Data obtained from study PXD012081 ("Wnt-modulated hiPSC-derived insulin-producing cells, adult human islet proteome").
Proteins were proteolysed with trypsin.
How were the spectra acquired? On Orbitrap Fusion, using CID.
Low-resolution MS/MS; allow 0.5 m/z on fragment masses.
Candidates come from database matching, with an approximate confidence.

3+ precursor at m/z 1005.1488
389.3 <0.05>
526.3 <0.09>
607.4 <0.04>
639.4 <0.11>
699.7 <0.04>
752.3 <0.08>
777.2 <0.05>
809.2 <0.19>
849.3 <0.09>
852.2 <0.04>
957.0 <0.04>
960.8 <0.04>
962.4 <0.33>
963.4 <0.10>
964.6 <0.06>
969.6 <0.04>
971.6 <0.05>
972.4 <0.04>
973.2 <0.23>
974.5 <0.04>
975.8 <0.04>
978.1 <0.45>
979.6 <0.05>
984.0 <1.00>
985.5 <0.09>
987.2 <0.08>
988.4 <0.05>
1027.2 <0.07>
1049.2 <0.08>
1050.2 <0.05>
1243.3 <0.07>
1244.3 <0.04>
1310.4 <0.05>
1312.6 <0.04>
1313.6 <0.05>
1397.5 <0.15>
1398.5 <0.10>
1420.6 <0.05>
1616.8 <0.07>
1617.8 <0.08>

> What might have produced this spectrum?
(+229.16)-TYINQLSM(+15.99)NSPEM(+15.99)SEC(+57.02)DILHTLR, probability 99%

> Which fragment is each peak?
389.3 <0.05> y3
526.3 <0.09> y4
607.4 <0.04> b3
639.4 <0.11> y5
699.7 <0.04> ?
752.3 <0.08> y6
777.2 <0.05> ?
809.2 <0.19> y13(2+)
849.3 <0.09> b5
852.2 <0.04> y14(2+)
957.0 <0.04> ?
960.8 <0.04> ?
962.4 <0.33> b6
963.4 <0.10> b6 13C
964.6 <0.06> ?
969.6 <0.04> ?
971.6 <0.05> ?
972.4 <0.04> ?
973.2 <0.23> ?
974.5 <0.04> ?
975.8 <0.04> ?
978.1 <0.45> ?
979.6 <0.05> ?
984.0 <1.00> ?
985.5 <0.09> ?
987.2 <0.08> ?
988.4 <0.05> ?
1027.2 <0.07> y8
1049.2 <0.08> ?
1050.2 <0.05> ?
1243.3 <0.07> y10
1244.3 <0.04> ?
1310.4 <0.05> b9
1312.6 <0.04> ?
1313.6 <0.05> ?
1397.5 <0.15> b10
1398.5 <0.10> b10 13C
1420.6 <0.05> ?
1616.8 <0.07> y13
1617.8 <0.08> y13 13C